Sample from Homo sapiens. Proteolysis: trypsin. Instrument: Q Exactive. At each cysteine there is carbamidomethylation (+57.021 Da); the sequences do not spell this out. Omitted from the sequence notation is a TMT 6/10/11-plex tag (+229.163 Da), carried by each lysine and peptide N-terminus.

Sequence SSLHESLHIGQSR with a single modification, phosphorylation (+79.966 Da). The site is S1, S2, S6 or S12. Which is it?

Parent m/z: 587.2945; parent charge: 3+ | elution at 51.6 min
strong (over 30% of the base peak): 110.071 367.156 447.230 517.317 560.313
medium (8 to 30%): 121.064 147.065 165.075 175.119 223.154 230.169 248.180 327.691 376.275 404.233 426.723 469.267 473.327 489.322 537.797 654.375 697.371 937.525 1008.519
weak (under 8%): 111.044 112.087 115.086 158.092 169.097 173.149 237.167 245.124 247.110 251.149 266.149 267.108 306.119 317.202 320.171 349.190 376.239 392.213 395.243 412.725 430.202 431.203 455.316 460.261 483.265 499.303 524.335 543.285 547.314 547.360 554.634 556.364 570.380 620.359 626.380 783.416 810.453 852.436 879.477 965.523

S6 carries the modification: SSLHES[Phospho]LHIGQSR. Putting the modification on S6 matches b2 at 404.233, b3 at 517.317 and b4 at 654.375; putting it on S2 does not. Putting the modification on S6 matches b2 at 404.233, b3 at 517.317 and b4 at 654.375; putting it on S1 does not. For y4 at 447.230, y5 at 560.313 and y6 at 697.371, S6 gives a match and placement on S12 gives none.

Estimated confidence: 99%
Ion assignments:
  110.071 imm. H
  517.317 b3
  560.313 y5
  447.230 y4
  230.169 cleaved tag
  404.233 b2
  489.322 a3
  697.371 y6
  426.723 b6-98^2
  175.119 y1
  1008.519 y9-98
  654.375 b4
  327.691 b4^2
  223.154 int. LH-28
  626.380 a4
  251.149 int. LH
  879.477 y8-98
  349.190 y6^2
  158.092 y1-17
  965.523 b7-98
  376.239 a2
  317.202 b1
  245.124 y2-17
  392.213 b5^2
  267.108 int. HE
  852.436 b6-98
  483.265 b7-98^2
  543.285 y5-17
  112.087 imm. R-17
  810.453 y7
  783.416 b5
  554.634 precursor-98^3
  430.202 y4-17
  499.303 b3-18